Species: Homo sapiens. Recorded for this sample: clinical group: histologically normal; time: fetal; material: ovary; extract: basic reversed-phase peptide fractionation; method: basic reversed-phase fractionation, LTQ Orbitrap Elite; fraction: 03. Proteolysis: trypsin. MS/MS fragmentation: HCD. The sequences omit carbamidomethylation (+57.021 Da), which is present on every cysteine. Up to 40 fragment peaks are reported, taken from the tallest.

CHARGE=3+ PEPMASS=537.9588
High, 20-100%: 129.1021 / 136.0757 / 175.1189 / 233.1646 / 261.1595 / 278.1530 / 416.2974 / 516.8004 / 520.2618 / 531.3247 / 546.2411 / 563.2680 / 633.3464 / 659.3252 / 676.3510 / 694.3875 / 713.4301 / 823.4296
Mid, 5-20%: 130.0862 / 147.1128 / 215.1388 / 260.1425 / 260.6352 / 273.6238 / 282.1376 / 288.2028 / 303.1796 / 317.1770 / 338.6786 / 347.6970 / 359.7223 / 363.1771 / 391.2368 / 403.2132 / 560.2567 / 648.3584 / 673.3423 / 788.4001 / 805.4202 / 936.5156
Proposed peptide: [+43.0058]-HRPELIEYDKLR, confident
Modifications: carbamylation on the N-terminus | Elemental formula: C71H114N22O21 | Monoisotopic mass: 1610.8529 Da | Precursor mass error: +1.0 ppm | Matched intensity: 50% | Bonds covered: 8 of 11 | Precursor neutral mass: 1610.855 Da | Order not shown by the fragments: H1-E4
Annotated peaks:
m/z 175.1189: y1
m/z 288.2028: y2
m/z 416.2974: y3
m/z 531.3247: y4
m/z 694.3875: y5
m/z 347.6970: y5^2
m/z 823.4296: y6
m/z 936.5156: y7
m/z 563.2680: b4
m/z 282.1376: b4^2
m/z 676.3510: b5
m/z 338.6786: b5^2
m/z 805.4202: y6-H2O
m/z 403.2132: y6-H2O^2
m/z 546.2411: b4-NH3
m/z 273.6238: b4-NH3^2
m/z 659.3252: b5-NH3
m/z 648.3584: a5
m/z 136.0757: Imm-Y